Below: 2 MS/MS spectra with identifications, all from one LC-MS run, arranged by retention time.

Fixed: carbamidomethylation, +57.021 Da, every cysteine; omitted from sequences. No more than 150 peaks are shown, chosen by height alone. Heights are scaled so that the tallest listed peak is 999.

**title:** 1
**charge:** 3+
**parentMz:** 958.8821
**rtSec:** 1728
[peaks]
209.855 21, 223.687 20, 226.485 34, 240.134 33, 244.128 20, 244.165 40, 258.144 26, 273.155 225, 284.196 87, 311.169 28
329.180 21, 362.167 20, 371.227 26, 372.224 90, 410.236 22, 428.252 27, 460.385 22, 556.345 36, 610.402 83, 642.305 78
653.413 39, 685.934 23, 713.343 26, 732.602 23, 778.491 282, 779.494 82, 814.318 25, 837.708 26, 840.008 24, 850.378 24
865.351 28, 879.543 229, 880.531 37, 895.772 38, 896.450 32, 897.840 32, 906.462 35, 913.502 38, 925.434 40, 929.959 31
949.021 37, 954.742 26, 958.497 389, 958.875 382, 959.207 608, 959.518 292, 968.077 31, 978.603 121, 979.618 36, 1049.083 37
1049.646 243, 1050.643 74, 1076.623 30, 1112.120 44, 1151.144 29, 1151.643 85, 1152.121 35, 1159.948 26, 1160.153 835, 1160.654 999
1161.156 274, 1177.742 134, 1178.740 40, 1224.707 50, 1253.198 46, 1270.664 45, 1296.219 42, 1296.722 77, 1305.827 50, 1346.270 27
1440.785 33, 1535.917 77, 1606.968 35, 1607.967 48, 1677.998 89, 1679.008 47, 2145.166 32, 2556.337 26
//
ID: ALVSGKPAESSAVAATEKKAVTPAPPIKR, near certain, 99%
Modifications: none | Theoretical neutral mass: 2873.6338 Da | Mass error: -3.3 ppm | Explained intensity: 64% | Taxon: Homo sapiens | Order taken from the database: A1-V3, P7-S10, S11-V13, P23-A24, P25-R29
Fragment ions:
m/z 1160.654: y23^2+ isotope
m/z 1160.153: y23^2+
m/z 778.491: y7
m/z 1161.156: y23^2+ 2nd isotope
m/z 1049.646: y10
m/z 879.543: y8
m/z 273.155: int SGK
m/z 1177.742: y11
m/z 978.603: y9
m/z 372.224: int VSGK
m/z 1677.998: y16
m/z 284.196: b3
m/z 1151.643: y23-NH3^2+
m/z 610.402: y5
m/z 779.494: y7 isotope
m/z 1296.722: y26^2+ isotope
m/z 1535.917: y14
m/z 1050.643: y10 isotope
m/z 1305.827: y12
m/z 1607.967: y15 isotope
m/z 1679.008: y16 isotope
m/z 1296.219: y26^2+
m/z 1178.740: y11 isotope
m/z 653.413: y12^2+
m/z 913.502: b19^2+
m/z 1049.083: b22^2+
m/z 949.021: b20^2+
m/z 880.531: y17-NH3^2+
m/z 556.345: b6
m/z 1606.968: y15
m/z 240.134: int EK-H2O
m/z 1440.785: b16
m/z 968.077: y19^2+
m/z 1151.144: y23-H2O^2+
m/z 428.252: b5
m/z 258.144: int EK
m/z 371.227: b4
m/z 410.236: b5-H2O
m/z 329.180: int SAVA
m/z 244.128: int VSG

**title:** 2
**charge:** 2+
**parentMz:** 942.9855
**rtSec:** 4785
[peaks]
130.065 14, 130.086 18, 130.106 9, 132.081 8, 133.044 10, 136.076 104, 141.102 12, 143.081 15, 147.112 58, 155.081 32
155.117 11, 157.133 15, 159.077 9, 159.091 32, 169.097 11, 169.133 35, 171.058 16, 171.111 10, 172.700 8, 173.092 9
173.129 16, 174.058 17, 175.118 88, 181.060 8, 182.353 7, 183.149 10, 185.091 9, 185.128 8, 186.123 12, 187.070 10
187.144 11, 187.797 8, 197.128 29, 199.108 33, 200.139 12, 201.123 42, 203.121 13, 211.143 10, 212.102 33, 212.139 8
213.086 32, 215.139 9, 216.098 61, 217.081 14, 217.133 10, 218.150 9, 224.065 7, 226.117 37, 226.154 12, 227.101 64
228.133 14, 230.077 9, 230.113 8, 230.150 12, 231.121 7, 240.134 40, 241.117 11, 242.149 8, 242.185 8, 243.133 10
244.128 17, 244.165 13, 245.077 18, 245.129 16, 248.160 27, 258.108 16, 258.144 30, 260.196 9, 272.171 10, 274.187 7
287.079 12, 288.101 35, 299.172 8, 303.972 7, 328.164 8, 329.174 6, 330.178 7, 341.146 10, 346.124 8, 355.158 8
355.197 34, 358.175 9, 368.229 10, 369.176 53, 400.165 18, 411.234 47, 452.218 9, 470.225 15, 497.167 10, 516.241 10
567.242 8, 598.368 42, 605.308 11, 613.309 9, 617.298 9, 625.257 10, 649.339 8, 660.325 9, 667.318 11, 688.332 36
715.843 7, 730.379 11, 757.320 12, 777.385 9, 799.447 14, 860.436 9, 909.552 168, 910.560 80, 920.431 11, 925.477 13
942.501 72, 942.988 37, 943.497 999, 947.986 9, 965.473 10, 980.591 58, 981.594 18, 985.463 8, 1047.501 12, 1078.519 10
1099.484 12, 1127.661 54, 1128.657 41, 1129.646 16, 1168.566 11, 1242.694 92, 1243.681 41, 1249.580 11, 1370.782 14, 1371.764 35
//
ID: [Carbamyl]-MNPEKDFAPLTPNIVR, very likely, 90%
Modifications: carbamylation on the N-terminus | Theoretical neutral mass: 1883.9564 Da | Mass error: +0.0 ppm | Explained intensity: 21% | Taxon: Homo sapiens | Order taken from the database: M1-E4, P9-T11, P12-I14
Fragment ions:
m/z 909.552: y8
m/z 1242.694: y11
m/z 175.118: y1
m/z 910.560: y8 isotope
m/z 980.591: y9
m/z 1127.661: y10
m/z 598.368: y5
m/z 1128.657: y10 isotope
m/z 942.988: p^2+
m/z 688.332: int PEKDFA
m/z 355.197: int PEK
m/z 981.594: y9 isotope
m/z 470.225: int PEKD
m/z 1370.782: y12
m/z 341.146: int NPE
m/z 617.298: int PEKDF
m/z 274.187: y2

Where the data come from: The analysed material came from Homo sapiens. Sample conditions: clinical group: rheumatoid arthritis; material: CD14+ monocytes; method: LC-MS/MS Q Exactive. The peptides result from digestion with trypsin. Fragmented using HCD.